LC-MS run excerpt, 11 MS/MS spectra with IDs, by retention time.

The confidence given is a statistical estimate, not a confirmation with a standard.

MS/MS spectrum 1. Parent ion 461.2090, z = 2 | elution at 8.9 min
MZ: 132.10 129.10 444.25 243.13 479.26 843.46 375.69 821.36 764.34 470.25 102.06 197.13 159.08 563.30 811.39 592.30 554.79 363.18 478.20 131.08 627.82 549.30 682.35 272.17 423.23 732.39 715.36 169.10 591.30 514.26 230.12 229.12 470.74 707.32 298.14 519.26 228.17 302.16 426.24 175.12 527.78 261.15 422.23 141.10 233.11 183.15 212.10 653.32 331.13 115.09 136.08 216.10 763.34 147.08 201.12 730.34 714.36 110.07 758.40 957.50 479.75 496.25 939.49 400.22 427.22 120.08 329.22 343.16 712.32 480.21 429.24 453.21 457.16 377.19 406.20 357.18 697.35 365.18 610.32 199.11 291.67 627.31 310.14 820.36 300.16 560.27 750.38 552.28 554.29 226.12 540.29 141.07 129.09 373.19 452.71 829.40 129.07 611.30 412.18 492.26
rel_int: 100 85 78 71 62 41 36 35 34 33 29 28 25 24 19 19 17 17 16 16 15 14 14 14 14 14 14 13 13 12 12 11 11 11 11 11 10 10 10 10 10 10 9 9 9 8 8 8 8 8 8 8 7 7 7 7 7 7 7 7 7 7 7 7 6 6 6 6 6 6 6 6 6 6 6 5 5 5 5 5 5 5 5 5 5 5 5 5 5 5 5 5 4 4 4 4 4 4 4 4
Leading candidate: TGGDIDGMR
Posterior probability: 90%
Other possibilities: none in contention
Calculated mass: 920.4022 Da
Share of listed intensity explained: 9%
Order not shown by the fragments: G7-M8
Fragment annotation: {"a2": 131.08, "b2-H2O": 141.07, "b2": 159.08, "y1": 175.12, "b3": 216.10, "b4": 331.13, "y3": 363.18, "y4": 478.20, "y5": 591.30, "y7": 763.34, "y8": 820.36}

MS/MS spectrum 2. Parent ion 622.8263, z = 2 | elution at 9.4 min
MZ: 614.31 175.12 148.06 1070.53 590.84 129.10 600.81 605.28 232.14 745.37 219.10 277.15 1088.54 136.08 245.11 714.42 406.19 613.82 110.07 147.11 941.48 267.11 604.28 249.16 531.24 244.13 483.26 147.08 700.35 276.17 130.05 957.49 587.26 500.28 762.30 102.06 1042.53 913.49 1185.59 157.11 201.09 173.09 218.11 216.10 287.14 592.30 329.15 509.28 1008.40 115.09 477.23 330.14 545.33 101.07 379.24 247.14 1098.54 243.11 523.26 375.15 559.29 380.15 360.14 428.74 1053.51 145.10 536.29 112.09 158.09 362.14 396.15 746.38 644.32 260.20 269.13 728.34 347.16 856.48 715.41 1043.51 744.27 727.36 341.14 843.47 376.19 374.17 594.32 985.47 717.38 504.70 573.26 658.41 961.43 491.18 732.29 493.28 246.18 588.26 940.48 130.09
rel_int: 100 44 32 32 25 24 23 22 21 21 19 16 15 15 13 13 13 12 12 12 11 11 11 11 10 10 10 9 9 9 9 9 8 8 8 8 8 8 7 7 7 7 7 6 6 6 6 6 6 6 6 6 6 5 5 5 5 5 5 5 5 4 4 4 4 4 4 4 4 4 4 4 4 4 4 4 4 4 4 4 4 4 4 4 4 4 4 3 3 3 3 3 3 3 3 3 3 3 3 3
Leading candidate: RMNELTPVER
Posterior probability: 99%
Other possibilities: none in contention
Calculated mass: 1243.6343 Da
Share of listed intensity explained: 38%
Order not shown by the fragments: P7-V8
Fragment annotation: {"immonium E": 102.06, "immonium R-NH3": 112.09, "y1-H2O": 157.11, "y1-NH3": 158.09, "y1": 175.12, "y2-NH3": 287.14, "y4-NH3": 483.26, "y4": 500.28, "b4": 531.24, "precursor-H2O(2+)": 613.82, "precursor-NH3(2+)": 614.31, "b5": 644.32, "y6": 714.42, "b6-H2O": 727.36, "b6-NH3": 728.34, "b6": 745.37, "y7": 843.47, "a8": 913.49, "y8-NH3": 940.48, "b8": 941.48, "y8": 957.49, "a9": 1042.53, "b9-NH3": 1053.51, "b9": 1070.53, "y9": 1088.54}

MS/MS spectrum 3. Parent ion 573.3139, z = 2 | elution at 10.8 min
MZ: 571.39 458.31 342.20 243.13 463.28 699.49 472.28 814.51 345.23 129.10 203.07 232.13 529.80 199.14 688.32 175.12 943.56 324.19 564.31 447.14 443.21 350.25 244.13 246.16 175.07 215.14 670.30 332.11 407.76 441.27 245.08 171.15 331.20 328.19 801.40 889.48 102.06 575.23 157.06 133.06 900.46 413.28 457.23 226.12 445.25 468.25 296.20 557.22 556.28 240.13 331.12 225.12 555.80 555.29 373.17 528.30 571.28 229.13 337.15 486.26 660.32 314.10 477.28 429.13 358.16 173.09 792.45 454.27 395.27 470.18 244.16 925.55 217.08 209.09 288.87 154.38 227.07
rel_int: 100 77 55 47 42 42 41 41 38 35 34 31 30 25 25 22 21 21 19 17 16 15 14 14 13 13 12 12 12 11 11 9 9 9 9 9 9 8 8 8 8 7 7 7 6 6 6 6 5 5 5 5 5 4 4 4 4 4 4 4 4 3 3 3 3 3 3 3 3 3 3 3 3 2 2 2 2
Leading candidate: SDEDKLIVAR
Posterior probability: 99%
Other possibilities: none in contention
Calculated mass: 1144.6088 Da
Share of listed intensity explained: 63%
Order not shown by the fragments: none
Fragment annotation: {"immonium E": 102.06, "a2": 175.07, "y1": 175.12, "b2": 203.07, "DE-CO internal": 217.08, "DE-H2O internal": 227.07, "y2-NH3": 229.13, "DK internal": 244.13, "DE internal": 245.08, "y2": 246.16, "b3-H2O": 314.10, "b3": 332.11, "y3": 345.23, "y6(2+)": 350.25, "EDK internal": 373.17, "y7(2+)": 407.76, "b4-H2O": 429.13, "b4": 447.14, "y4": 458.31, "y8-H2O(2+)": 463.28, "y8(2+)": 472.28, "b9(2+)": 486.26, "y9(2+)": 529.80, "b5-H2O": 557.22, "precursor-H2O(2+)": 564.31, "y5": 571.39, "b5": 575.23, "a6": 660.32, "b6-H2O": 670.30, "b6": 688.32, "y6": 699.49, "b7": 801.40, "y7": 814.51, "b8": 900.46, "y8-H2O": 925.55, "y8": 943.56}

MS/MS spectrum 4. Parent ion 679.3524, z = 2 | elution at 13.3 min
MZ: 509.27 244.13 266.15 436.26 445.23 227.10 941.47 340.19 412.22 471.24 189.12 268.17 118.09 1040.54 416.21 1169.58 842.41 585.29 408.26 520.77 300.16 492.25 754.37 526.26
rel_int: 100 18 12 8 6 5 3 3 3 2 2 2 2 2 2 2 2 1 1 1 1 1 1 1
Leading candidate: TKGEPGTGNVVEAV
Posterior probability: 90%
Other possibilities: none in contention
Calculated mass: 1356.6885 Da
Share of listed intensity explained: 11%
Order not shown by the fragments: T1-E4, P5-N9
Fragment annotation: {"y1": 118.09, "y2": 189.12, "y3-H2O": 300.16, "b4": 416.21, "b10(2+)": 471.24, "b11(2+)": 520.77, "b12(2+)": 585.29, "b9": 842.41, "b10": 941.47, "b11": 1040.54, "b12": 1169.58}

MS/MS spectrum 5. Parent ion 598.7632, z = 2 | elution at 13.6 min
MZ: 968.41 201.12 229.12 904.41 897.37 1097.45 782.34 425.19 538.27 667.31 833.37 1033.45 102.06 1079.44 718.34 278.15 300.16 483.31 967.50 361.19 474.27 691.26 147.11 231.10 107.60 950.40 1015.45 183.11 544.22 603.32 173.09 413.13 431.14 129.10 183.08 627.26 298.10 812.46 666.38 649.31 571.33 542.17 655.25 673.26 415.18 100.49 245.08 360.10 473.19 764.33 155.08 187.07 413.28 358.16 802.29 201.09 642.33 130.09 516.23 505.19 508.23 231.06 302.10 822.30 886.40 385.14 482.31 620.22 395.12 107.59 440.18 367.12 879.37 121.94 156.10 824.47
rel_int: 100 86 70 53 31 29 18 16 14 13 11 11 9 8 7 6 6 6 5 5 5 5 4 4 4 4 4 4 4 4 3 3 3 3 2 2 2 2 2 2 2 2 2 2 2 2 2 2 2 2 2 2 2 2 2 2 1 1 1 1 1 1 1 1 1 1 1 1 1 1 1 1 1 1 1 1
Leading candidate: VEADDELM(+15.99)MK
Posterior probability: 95%
Other possibilities: none in contention
Calculated mass: 1195.5101 Da
Share of listed intensity explained: 88%
Order not shown by the fragments: none
Fragment annotation: {"immonium E": 102.06, "y1-H2O": 129.10, "y1-NH3": 130.09, "y1": 147.11, "EA-CO internal": 173.09, "EA-H2O internal": 183.08, "AD internal": 187.07, "EA internal": 201.09, "a2": 201.12, "b2": 229.12, "DD internal": 231.06, "DE internal": 245.08, "y2": 278.15, "b3": 300.16, "ADD internal": 302.10, "DEL internal": 358.16, "DDE internal": 360.10, "y3-CH4SO": 361.19, "b4": 415.18, "y3": 425.19, "EADD internal": 431.14, "y7-H2O(2+)": 440.18, "DDEL internal": 473.19, "y4-CH4SO": 474.27, "DELM(+15.99) internal": 505.19, "y4": 538.27, "y5-CH4SO": 603.32, "y5-H2O": 649.31, "y5": 667.31, "y6-CH4SO": 718.34, "y6-H2O": 764.33, "y6": 782.34, "y7-CH4SO": 833.37, "y7-H2O": 879.37, "y7": 897.37, "y8-CH4SO": 904.41, "y8-H2O": 950.40, "y8": 968.41, "y9-CH4SO": 1033.45, "y9-H2O": 1079.44, "y9": 1097.45}

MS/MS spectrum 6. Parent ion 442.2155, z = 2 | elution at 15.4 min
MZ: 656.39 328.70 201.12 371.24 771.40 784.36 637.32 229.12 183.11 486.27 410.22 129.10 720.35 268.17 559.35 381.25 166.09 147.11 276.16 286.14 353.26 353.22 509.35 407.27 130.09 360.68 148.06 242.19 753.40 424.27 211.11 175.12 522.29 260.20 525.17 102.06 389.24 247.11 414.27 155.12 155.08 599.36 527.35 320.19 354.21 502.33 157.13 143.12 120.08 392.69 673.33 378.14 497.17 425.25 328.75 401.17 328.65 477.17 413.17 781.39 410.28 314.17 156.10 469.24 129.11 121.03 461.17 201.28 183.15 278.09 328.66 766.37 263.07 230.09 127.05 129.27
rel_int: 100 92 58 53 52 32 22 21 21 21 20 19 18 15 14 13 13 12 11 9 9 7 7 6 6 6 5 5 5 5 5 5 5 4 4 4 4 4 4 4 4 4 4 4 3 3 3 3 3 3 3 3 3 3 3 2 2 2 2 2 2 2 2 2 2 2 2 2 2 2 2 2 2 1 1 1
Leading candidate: VM(+15.99)DDFLK
Posterior probability: 90%
Other possibilities: none in contention
Calculated mass: 882.4157 Da
Share of listed intensity explained: 22%
Order not shown by the fragments: none
Fragment annotation: {"immonium F": 120.08, "y1-H2O": 129.10, "y1-NH3": 130.09, "y1": 147.11, "b2-CH4SO": 183.11, "y2-H2O": 242.19, "b2": 247.11, "y2": 260.20, "y6-CH4SO(2+)": 360.68, "y6(2+)": 392.69, "y3": 407.27, "precursor-CH4SO(2+)": 410.22, "b4-CH4SO": 413.17, "b4": 477.17, "y4": 522.29, "y5": 637.32, "b6-CH4SO": 673.33, "y6": 784.36}

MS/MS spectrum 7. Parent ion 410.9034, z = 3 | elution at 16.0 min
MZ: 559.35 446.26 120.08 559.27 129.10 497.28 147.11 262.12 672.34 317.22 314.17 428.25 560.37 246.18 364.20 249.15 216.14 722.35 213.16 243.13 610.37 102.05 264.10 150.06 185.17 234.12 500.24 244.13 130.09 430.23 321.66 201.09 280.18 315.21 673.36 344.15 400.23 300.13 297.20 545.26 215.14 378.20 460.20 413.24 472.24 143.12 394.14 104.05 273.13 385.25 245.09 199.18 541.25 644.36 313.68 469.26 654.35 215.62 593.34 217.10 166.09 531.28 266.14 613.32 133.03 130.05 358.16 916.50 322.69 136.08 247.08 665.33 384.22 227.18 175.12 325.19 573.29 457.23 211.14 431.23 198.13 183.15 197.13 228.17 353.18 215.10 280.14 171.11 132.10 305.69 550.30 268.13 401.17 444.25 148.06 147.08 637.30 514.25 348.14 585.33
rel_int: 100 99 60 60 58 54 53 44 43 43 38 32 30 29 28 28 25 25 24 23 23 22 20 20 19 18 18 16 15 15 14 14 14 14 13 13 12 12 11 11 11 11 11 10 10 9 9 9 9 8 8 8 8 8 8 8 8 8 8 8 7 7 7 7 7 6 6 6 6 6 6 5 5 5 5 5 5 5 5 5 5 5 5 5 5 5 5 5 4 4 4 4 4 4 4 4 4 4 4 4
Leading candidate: SKVN(+0.98)EILEAVK
Posterior probability: 99%
Other possibilities: none in contention
Calculated mass: 1229.6867 Da
Share of listed intensity explained: 45%
Order not shown by the fragments: S1-K2
Fragment annotation: {"immonium E": 102.05, "y1-H2O": 129.10, "y1-NH3": 130.09, "y1": 147.11, "b2-H2O": 198.13, "b4(2+)": 215.62, "b2": 216.14, "y2-H2O": 228.17, "y2": 246.18, "b5(2+)": 280.14, "y5(2+)": 280.18, "b3-H2O": 297.20, "LEA internal": 314.17, "b3": 315.21, "y3": 317.22, "VN(+0.98)E internal": 344.15, "N(+0.98)EI internal": 358.16, "b7-H2O(2+)": 384.22, "LEAV internal": 413.24, "y4-H2O": 428.25, "b4": 430.23, "y4": 446.26, "VN(+0.98)EI internal": 457.23, "KVN(+0.98)E internal": 472.24, "b5-H2O": 541.25, "b5": 559.27, "y5": 559.35, "b6-H2O": 654.35, "y8": 916.50}

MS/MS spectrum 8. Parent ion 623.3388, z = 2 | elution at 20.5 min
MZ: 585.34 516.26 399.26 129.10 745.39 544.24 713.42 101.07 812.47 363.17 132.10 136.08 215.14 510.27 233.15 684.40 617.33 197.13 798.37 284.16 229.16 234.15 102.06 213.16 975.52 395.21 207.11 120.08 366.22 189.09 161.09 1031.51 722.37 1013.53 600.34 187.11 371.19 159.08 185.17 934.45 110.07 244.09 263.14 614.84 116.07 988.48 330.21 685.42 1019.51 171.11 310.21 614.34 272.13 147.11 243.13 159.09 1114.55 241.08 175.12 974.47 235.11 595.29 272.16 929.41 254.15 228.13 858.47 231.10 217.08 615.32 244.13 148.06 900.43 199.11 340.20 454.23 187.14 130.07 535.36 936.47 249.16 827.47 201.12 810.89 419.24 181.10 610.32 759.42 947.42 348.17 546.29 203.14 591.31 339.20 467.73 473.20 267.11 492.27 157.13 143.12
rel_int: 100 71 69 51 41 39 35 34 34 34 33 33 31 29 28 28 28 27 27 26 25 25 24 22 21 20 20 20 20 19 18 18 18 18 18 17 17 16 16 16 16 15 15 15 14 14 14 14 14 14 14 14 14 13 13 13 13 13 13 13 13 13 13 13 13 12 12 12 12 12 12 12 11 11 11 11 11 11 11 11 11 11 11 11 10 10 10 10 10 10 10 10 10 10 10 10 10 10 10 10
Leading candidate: KAASELINEGTL
Posterior probability: 90%
Other possibilities: none in contention
Calculated mass: 1244.6612 Da
Share of listed intensity explained: 14%
Order not shown by the fragments: K1-E5, E9-G10
Fragment annotation: {"immonium E": 102.06, "y1": 132.10, "y2-H2O": 215.14, "y2": 233.15, "b3-NH3": 254.15, "y3-H2O": 272.16, "b4-H2O": 340.20, "b6": 600.34, "precursor-H2O(2+)": 614.34, "precursor-NH3(2+)": 614.84, "b7": 713.42, "y7": 759.42, "b8": 827.47, "b10": 1013.53}

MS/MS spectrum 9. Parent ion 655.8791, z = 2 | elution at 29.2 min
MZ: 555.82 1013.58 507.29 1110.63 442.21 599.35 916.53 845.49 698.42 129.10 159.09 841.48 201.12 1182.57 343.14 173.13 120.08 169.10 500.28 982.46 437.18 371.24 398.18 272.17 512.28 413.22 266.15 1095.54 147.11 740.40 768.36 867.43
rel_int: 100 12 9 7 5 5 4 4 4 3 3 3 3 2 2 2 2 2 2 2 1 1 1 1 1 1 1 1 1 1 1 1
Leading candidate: VTPPAFVVEVPR
Posterior probability: 99%
Other possibilities: none in contention
Calculated mass: 1309.7394 Da
Share of listed intensity explained: 84%
Order not shown by the fragments: V1-T2, P11-R12
Fragment annotation: {"immonium F": 120.08, "PA internal": 169.10, "a2": 173.13, "b2": 201.12, "PPA internal": 266.15, "y2": 272.17, "y3": 371.24, "PPAF internal": 413.22, "y4": 500.28, "y9(2+)": 507.29, "y10(2+)": 555.82, "y5": 599.35, "y6": 698.42, "y7": 845.49, "y8": 916.53, "y9": 1013.58, "y10": 1110.63}

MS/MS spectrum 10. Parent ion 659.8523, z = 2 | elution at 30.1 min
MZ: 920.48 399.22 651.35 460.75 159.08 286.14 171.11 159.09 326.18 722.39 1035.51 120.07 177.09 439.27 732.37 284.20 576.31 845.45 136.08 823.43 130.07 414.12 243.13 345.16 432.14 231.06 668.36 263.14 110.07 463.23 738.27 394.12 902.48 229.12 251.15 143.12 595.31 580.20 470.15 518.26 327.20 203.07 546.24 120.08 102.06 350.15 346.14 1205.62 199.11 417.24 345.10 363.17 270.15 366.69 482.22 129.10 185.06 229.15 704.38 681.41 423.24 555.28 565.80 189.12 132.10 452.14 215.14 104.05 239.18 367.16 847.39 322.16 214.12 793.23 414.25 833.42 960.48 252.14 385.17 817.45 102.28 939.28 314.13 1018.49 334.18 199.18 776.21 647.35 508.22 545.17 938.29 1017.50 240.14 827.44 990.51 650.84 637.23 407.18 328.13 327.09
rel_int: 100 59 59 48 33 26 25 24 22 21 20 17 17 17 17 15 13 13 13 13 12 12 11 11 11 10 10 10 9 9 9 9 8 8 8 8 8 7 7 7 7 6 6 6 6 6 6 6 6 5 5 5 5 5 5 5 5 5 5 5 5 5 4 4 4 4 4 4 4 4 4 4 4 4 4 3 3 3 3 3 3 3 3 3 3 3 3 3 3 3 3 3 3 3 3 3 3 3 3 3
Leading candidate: LGLDPTAPDIHLG
Posterior probability: 99%
Other possibilities: none in contention
Calculated mass: 1317.6929 Da
Share of listed intensity explained: 56%
Order not shown by the fragments: P8-D9, L12-G13
Fragment annotation: {"immonium H": 110.07, "a2": 143.12, "b2": 171.11, "y2": 189.12, "PT internal": 199.11, "LD internal": 229.12, "IH internal": 251.15, "PTA-H2O internal": 252.14, "PTA internal": 270.15, "b3": 284.20, "GLD internal": 286.14, "DPT internal": 314.13, "y3": 326.18, "DPTA internal": 385.17, "b4": 399.22, "y4": 439.27, "y9(2+)": 460.75, "PDIH internal": 463.23, "y10(2+)": 518.26, "b11(2+)": 565.80, "PDIHL internal": 576.31, "PTAPDI internal": 595.31, "precursor-H2O(2+)": 650.84, "y6": 651.35, "b7": 668.36, "y7-H2O": 704.38, "y7": 722.39, "y8": 823.43, "y9-H2O": 902.48, "y9": 920.48, "y10-H2O": 1017.50, "y10": 1035.51, "y12": 1205.62}

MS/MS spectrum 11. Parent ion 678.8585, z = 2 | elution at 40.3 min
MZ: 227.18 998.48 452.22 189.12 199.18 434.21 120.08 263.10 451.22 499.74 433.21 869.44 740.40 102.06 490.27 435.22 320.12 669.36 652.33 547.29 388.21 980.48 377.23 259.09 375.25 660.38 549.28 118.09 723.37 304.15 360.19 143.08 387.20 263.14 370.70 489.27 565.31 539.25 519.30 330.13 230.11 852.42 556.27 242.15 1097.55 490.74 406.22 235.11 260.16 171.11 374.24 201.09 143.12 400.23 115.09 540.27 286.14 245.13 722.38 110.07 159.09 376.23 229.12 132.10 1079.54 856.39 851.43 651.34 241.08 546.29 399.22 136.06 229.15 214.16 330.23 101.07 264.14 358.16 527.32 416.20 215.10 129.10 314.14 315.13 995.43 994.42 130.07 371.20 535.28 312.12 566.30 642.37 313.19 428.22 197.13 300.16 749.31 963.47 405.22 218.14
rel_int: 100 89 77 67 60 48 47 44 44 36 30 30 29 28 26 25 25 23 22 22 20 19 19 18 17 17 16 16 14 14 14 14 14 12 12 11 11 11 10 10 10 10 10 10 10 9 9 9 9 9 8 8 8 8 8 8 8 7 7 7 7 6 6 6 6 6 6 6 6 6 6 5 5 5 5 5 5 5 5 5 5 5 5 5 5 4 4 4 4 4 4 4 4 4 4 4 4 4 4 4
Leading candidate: QLADQLAEEVAAV
Posterior probability: 99%
Other possibilities: none in contention
Calculated mass: 1355.6933 Da
Share of listed intensity explained: 31%
Order not shown by the fragments: Q1-L2
Fragment annotation: {"a1": 101.07, "immonium E": 102.06, "y1": 118.09, "y2-H2O": 171.11, "y2": 189.12, "a2": 214.16, "b2": 242.15, "y3": 260.16, "LAD internal": 300.16, "b3": 313.19, "ADQ internal": 315.13, "AEE internal": 330.13, "EEV internal": 358.16, "b4": 428.22, "b5-NH3": 539.25, "b5": 556.27, "b6-H2O": 651.34, "b6-NH3": 652.33, "b6": 669.36, "b7-H2O": 722.38, "b7-NH3": 723.37, "b7": 740.40, "b8-H2O": 851.43, "b8-NH3": 852.42, "b8": 869.44, "b9-H2O": 980.48, "b9": 998.48, "b10-H2O": 1079.54, "b10": 1097.55}

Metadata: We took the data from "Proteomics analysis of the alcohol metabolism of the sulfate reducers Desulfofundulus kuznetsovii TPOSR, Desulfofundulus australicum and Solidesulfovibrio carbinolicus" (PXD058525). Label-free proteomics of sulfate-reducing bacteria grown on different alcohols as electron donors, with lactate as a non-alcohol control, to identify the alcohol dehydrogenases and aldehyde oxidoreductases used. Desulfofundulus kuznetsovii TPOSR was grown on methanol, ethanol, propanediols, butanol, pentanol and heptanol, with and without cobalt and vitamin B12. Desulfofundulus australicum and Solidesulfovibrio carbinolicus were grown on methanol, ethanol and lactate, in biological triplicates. The sample was digested using trypsin. Peptides were fragmented with HCD and the spectra were recorded on Orbitrap Exploris 480.